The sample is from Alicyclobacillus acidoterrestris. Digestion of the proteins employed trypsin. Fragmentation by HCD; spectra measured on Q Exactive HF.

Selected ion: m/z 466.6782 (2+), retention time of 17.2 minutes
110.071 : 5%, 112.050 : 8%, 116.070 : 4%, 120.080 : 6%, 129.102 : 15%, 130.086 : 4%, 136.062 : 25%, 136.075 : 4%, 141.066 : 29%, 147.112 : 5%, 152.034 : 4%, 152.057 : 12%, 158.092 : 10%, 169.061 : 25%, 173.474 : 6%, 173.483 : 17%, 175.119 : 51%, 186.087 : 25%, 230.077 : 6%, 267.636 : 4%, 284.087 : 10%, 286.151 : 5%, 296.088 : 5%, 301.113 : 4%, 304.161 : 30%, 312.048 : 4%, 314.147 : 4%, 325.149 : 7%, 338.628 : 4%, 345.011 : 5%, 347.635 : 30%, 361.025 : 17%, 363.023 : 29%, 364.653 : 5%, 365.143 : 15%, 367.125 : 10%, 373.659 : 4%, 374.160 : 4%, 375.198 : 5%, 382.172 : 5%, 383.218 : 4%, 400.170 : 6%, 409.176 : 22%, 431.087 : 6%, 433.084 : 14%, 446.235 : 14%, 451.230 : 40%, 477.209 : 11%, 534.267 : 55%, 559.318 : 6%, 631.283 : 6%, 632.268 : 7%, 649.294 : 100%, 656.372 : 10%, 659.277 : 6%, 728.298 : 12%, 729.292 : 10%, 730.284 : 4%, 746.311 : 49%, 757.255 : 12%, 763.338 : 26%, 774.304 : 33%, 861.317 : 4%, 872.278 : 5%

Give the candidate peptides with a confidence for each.
ANDT[Phospho]FER
How sure: near certain
Could also be: n/a

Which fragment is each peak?
* 120.08 = immonium F
* 158.09 = a2
* 169.06 = b2-17
* 175.12 = y1
* 186.09 = b2
* 230.08 = ND internal
* 267.64 = y4-98(2+)
* 284.09 = b3-17
* 286.15 = y2-18
* 301.11 = b3
* 304.16 = y2
* 325.15 = y5-98(2+)
* 382.17 = y6-98(2+)
* 451.23 = y3
* 534.27 = y4-98
* 649.29 = y5-98
* 763.34 = y6-98
* 861.32 = y6

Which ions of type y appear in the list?
y1, y2, y3 and y6.